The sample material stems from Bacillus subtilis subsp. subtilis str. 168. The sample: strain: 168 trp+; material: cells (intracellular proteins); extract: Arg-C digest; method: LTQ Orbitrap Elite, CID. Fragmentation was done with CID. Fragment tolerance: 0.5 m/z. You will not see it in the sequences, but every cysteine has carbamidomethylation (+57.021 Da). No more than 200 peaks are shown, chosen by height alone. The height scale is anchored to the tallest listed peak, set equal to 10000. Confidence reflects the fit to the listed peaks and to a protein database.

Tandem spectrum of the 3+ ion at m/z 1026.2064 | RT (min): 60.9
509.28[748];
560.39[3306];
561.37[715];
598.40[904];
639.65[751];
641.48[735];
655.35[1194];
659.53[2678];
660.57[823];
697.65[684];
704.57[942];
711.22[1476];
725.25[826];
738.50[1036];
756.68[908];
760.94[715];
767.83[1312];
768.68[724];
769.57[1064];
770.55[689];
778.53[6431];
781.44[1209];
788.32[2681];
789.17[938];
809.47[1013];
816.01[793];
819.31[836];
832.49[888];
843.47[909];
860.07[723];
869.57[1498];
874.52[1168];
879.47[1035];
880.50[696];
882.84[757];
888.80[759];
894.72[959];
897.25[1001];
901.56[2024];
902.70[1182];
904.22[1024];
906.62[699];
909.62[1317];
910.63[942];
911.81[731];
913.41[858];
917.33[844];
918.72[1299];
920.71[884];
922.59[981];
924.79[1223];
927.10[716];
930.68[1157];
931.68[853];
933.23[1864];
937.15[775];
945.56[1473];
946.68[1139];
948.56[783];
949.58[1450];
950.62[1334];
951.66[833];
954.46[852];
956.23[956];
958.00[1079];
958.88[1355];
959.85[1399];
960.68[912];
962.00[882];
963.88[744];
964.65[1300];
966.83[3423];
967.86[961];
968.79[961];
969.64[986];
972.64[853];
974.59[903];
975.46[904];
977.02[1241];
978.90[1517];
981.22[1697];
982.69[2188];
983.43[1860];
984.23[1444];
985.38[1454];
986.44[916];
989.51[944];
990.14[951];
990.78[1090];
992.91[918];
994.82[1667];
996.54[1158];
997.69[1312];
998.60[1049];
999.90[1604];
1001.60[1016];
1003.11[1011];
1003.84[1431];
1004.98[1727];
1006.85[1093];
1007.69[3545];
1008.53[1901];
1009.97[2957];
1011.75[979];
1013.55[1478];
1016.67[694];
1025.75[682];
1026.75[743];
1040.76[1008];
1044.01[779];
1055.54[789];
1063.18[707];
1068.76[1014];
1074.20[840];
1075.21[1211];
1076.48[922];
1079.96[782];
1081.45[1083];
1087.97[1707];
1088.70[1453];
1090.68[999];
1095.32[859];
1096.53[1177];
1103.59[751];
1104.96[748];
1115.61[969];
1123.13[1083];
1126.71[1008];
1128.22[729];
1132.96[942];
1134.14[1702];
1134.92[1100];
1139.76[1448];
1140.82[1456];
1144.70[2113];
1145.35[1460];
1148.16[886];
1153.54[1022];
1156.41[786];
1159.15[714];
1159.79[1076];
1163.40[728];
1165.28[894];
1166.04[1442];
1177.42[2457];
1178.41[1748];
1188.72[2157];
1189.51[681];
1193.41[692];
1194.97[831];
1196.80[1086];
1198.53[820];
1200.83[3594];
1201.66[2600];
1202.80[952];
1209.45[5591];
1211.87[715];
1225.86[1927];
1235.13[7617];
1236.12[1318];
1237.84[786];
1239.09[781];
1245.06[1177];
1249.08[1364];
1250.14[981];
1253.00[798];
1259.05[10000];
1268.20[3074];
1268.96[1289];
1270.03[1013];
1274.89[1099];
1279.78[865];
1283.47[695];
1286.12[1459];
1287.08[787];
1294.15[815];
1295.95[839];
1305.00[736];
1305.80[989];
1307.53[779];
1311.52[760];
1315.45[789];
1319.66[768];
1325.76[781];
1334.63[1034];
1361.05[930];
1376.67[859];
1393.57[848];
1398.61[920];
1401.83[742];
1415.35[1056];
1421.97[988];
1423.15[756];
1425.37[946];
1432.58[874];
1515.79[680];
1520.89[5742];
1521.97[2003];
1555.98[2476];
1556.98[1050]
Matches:
1) LVLNVGYSHPVEIVPEEGIEIEVPSQTK at M+1 (favoured, 75%)
Peak assignments:
* 560.39 = y5
* 561.37 = y5 13C
* 641.48 = y6-H2O
* 659.53 = y6
* 660.57 = y6 13C
* 760.94 = b14 2+
* 778.53 = y14 2+
* 809.47 = b15 2+
* 901.56 = y8
* 902.70 = y8 13C
* 966.83 = b18 2+
* 1115.61 = y20 2+
* 1144.70 = b21 2+
* 1159.15 = y21 2+
* 1200.83 = y11
* 1201.66 = y11 13C
* 1209.45 = b22 2+
* 1259.05 = b23 2+
* 1421.97 = b13
* 1423.15 = b13 13C
* 1432.58 = y26 2+
* 1520.89 = b14
* 1521.97 = b14 13C
* 1555.98 = y14
* 1556.98 = y14 13C